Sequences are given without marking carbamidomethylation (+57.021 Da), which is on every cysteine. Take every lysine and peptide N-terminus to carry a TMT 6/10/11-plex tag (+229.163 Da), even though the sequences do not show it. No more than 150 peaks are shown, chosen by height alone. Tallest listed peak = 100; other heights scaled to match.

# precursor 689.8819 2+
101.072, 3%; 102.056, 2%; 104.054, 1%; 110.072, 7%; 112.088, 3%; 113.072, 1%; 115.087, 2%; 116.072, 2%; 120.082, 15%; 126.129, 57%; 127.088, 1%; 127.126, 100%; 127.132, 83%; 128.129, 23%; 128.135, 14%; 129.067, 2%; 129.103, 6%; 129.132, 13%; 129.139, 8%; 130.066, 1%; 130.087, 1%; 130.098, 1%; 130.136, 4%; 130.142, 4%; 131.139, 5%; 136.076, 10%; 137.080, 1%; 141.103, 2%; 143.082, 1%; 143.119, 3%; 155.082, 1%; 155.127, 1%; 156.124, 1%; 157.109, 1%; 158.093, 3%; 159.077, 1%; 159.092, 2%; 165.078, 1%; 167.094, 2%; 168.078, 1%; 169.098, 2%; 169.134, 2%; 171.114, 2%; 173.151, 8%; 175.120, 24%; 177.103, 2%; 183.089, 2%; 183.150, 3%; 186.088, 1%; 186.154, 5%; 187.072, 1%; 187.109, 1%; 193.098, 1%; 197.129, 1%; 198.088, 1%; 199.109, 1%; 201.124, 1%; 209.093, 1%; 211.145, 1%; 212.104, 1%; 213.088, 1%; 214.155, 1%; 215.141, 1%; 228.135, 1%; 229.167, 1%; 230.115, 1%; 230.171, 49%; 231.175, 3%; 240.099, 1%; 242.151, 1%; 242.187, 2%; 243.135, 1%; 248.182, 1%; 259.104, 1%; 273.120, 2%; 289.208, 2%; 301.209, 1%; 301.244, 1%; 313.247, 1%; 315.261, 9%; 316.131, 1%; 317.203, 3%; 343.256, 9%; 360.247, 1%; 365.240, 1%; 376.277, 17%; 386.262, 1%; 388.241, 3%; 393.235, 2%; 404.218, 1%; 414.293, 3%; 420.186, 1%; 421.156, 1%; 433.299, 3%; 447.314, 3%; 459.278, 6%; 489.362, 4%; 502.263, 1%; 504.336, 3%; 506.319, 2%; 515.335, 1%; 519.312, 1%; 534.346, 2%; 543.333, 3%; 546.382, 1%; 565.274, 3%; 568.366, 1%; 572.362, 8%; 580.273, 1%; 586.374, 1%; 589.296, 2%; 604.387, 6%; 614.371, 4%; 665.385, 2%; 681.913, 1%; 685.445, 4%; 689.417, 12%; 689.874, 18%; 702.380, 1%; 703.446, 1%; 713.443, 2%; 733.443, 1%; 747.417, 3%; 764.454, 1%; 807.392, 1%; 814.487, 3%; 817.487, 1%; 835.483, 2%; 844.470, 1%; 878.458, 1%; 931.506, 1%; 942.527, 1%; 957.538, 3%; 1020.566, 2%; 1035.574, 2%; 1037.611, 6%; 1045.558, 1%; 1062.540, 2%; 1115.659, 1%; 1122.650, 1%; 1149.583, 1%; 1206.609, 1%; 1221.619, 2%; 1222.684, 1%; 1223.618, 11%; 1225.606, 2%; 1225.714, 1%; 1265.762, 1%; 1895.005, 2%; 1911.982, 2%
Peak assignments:
101.072 immonium Q
102.056 immonium E
112.088 immonium R-NH3
120.082 immonium F
126.129 reporter
127.126 reporter
127.132 reporter
128.129 reporter
128.135 reporter
129.132 reporter
129.139 reporter
130.136 reporter
130.142 reporter
131.139 reporter
157.109 y1-H2O
158.093 y1-NH3
175.120 y1
230.171 tag ion
231.175 tag ion+i
273.120 y2-NH3
289.208 a1
317.203 b1
360.247 a2
388.241 b2
420.186 y3-NH3
459.278 b3
565.274 y4
572.362 b4
685.445 b5
814.487 b6
First choice: SAALIEQFDR (prob. 99%)
Monoisotopic mass: 1377.7455 Da; Precursor error: +2.7 ppm; Bond coverage: 7 of 9; Protein: Intracellular protease/amidase (H16_B2498, Q0JY94); Location: 115-124; Neutral mass: 1377.749 Da; Residues the ladder does not order: Q7-D9

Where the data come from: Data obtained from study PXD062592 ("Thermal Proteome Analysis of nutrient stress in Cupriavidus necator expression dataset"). Species: Cupriavidus necator H16. Sample conditions: strain: H16; material: cells. For digestion, trypsin was used. Spectra were acquired on Q Exactive. Fragment m/z values are singly charged equivalents where a charge could be assigned, and as recorded otherwise.